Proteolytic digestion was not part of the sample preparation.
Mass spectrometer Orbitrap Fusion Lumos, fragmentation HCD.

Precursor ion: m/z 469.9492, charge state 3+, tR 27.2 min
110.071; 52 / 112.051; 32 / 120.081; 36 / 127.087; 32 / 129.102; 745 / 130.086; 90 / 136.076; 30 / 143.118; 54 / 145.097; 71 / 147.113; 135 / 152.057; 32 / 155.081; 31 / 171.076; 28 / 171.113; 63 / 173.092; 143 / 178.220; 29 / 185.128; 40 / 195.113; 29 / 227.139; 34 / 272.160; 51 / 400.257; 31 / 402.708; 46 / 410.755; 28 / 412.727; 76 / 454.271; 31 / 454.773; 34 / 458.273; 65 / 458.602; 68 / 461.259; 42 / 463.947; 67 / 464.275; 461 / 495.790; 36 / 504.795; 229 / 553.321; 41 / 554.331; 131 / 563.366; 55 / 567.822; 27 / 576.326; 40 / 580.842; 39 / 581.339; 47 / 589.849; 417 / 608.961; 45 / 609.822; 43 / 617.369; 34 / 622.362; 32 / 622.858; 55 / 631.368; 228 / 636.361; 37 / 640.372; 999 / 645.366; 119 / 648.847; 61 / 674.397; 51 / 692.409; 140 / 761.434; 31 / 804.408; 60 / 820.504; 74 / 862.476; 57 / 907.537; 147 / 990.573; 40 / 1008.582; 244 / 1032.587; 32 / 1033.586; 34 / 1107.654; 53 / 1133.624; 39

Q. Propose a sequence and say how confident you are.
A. KTAVTSKERFLK
Confidence: secure
Alternatives: none found

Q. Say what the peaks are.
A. 147.113 [y_1] | 563.366 [y_4] | 692.409 [y_5] | 820.504 [y_6] | 410.755 [y_6++] | 907.537 [y_7] | 454.271 [y_7++] | 1008.582 [y_8] | 504.795 [y_8++] | 1107.654 [y_9] | 554.331 [y_9++] | 589.849 [y_10++] | 640.372 [y_11++] | 400.257 [b_4] | 631.368 [b_11++] | 129.102 [y_1-H2O] | 130.086 [y_1-NH3] | 674.397 [y_5-H2O] | 990.573 [y_8-H2O] | 495.790 [y_8-H2O++] | 580.842 [y_10-H2O++] | 581.339 [y_10-NH3++] | 622.362 [b_11-H2O++] | 622.858 [b_11-NH3++] | 463.947 [p-H2O+++] | 464.275 [p-NH3+++] | 143.118 [internal AV-CO] | 145.097 [internal TA-CO] | 155.081 [internal TA-H2O] | 171.113 [internal AV] | 173.092 [internal TA] | 272.160 [internal TAV] | 120.081 [imm(F)] | 454.773 [y_7++ isotope]

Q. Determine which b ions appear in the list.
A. b4 and b11.

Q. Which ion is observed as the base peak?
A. The peak at m/z 640.372 is assigned to y_11++, which represents the last 11 residues (TAVTSKERFLK), charge 2+.